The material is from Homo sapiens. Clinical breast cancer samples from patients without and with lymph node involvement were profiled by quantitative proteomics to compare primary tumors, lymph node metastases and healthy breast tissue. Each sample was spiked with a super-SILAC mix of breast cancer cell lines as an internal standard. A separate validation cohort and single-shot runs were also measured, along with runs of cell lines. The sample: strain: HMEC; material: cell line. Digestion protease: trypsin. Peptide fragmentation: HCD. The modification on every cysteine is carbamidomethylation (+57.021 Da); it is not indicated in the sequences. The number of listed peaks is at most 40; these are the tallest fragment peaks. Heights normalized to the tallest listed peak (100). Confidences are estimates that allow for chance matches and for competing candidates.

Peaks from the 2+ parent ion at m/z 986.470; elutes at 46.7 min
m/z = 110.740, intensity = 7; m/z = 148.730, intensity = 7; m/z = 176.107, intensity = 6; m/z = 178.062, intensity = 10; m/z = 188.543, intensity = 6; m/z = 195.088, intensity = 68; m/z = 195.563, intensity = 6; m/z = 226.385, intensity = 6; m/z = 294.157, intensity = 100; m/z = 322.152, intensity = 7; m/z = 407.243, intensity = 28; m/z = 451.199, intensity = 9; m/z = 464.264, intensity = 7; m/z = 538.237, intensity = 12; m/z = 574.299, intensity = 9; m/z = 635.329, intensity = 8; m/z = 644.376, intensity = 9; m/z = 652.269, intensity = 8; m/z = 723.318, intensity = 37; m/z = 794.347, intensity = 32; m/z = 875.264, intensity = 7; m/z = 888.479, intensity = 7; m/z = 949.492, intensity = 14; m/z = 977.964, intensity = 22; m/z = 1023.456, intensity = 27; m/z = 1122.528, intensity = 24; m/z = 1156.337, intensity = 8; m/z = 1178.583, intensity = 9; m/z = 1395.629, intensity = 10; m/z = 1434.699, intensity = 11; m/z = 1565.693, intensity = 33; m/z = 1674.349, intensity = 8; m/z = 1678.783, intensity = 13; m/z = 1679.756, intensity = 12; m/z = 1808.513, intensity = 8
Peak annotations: 195.088 b2, 294.157 b3, 407.243 b4, 451.199 y4, 464.264 b5, 538.237 y5, 635.329 b7, 652.269 y6, 723.318 y7, 794.347 y8, 949.492 b10, 977.964 parent-NH3(2+), 1023.456 y10, 1122.528 y11, 1178.583 b12, 1434.699 b15, 1565.693 y16, 1678.783 y17
First choice: GHVLGNGSQVTQAANSGCSK (0.99)
Mods: only the fixed ones
Chemical formula: C78H130N28O30S
Theoretical neutral mass: 1970.9228 Da
Share of listed intensity explained: 78%
Backbone bonds with an ion: 12 of 19
From protein: Leucine zipper protein 1 (LUZP1, Q86V48)
Location: 543-562
Precursor neutral mass: 1970.925 Da
Order not fixed by the main ion series: G1-H2, N6-G7, S8-Q9, T11-Q12, G17-K20